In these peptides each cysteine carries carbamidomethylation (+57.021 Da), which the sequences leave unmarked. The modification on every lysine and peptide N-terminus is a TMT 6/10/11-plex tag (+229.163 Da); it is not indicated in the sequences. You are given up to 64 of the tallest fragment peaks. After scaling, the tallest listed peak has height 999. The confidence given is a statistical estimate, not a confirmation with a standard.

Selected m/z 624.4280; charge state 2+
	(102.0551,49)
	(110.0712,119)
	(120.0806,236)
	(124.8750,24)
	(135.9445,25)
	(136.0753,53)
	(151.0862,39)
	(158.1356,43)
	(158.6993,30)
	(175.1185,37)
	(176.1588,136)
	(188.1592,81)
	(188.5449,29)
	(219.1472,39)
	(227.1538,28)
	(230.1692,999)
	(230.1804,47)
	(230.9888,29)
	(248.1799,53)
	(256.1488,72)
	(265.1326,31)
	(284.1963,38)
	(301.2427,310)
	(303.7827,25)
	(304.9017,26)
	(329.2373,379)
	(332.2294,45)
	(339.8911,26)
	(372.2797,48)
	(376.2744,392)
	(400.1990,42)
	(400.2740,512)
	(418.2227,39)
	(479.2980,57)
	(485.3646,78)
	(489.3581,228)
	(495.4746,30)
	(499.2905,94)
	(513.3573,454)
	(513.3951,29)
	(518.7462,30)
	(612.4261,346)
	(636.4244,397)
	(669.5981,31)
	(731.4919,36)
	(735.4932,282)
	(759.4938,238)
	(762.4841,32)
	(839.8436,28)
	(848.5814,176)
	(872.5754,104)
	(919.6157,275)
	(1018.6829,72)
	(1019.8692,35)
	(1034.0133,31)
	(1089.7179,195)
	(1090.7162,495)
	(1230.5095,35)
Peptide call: VALVFLK (favoured, 75%); alternatively VAIVFIK (outside chance, 20%)
Leucine and isoleucine cannot be told apart here.
Neutral mass: 1246.841 Da
Fragment matches (first sequence):
cleaved tag: 230.1692
b2+: 400.2740
b3+: 513.3573
y3+: 636.4244
y1+: 376.2744
b1+: 329.2373
b4+: 612.4261
a1+: 301.2427
y4+: 735.4932
y6+: 919.6157
b5+: 759.4938
immonium F: 120.0806
y2+: 489.3581
y5+: 848.5814
b6+: 872.5754
a3+: 485.3646
a2+: 372.2797
int. ALV: 284.1963

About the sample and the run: The sample was obtained from Nematostella vectensis. The sample: material: decellularized mesoglea (extracellular matrix). The proteins had been digested by trypsin. MS/MS acquired on Q Exactive.